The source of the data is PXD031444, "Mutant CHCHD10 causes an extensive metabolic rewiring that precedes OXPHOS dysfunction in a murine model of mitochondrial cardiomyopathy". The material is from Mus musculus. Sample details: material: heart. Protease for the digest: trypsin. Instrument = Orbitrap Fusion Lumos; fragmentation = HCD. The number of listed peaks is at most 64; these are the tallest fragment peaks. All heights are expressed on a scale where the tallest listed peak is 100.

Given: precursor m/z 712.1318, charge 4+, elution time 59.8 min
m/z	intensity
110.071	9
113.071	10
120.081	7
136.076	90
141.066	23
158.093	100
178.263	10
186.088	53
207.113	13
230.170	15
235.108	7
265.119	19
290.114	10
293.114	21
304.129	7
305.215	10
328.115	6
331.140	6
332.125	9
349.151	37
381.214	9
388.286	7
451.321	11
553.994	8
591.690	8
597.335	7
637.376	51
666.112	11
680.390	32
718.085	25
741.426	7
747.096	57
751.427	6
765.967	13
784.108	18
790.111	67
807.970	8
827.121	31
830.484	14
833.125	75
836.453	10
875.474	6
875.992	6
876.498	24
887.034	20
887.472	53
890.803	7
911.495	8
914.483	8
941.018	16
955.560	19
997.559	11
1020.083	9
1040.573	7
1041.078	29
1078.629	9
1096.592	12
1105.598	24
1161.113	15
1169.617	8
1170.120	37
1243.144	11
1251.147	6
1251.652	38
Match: NAYEESLEHLETFK(+304.21)RENK(+304.21) (firm, 99%)
Modifications: a TMTpro tag on K14 and a TMTpro tag on K18; Calculated monoisotopic mass: 2844.4903 Da; Mass error: +2.7 ppm; Intensity explained: 64%; Backbone bonds with an ion: 11 of 17; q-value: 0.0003; Observed mass: 2844.498 Da; Stretches of unproven order: N1-A2, T12-N17
Ion assignments:
110.071	9	imm H
113.071	10	n/a
120.081	7	imm F
136.076	90	imm Y
141.066	23	n/a
158.093	100	a2
178.263	10	n/a
186.088	53	b2
207.113	13	AY-CO internal
230.170	15	n/a
235.108	7	AY internal
265.119	19	YE-CO internal
290.114	10	n/a
293.114	21	YE internal
304.129	7	n/a
305.215	10	intact tag
328.115	6	n/a
331.140	6	b3-H2O
332.125	9	b3-NH3
349.151	37	b3
381.214	9	n/a
388.286	7	n/a
451.321	11	y1
553.994	8	y8+++
591.690	8	y9+++
597.335	7	n/a
637.376	51	y10+++
666.112	11	n/a
680.390	32	y11+++
718.085	25	y12+++
741.426	7	n/a
747.096	57	y13+++
751.427	6	n/a
765.967	13	y7++
784.108	18	n/a
790.111	67	y14+++
807.970	8	n/a
827.121	31	n/a
830.484	14	y8++
833.125	75	y15+++
836.453	10	n/a
875.474	6	n/a
875.992	6	n/a
876.498	24	n/a
887.034	20	y9++
887.472	53	y16+++
890.803	7	n/a
911.495	8	n/a
914.483	8	n/a
941.018	16	n/a
955.560	19	y10++
997.559	11	n/a
1020.083	9	y11++
1040.573	7	n/a
1041.078	29	n/a
1078.629	9	n/a
1096.592	12	n/a
1105.598	24	n/a
1161.113	15	n/a
1169.617	8	n/a
1170.120	37	n/a
1243.144	11	n/a
1251.147	6	n/a
1251.652	38	n/a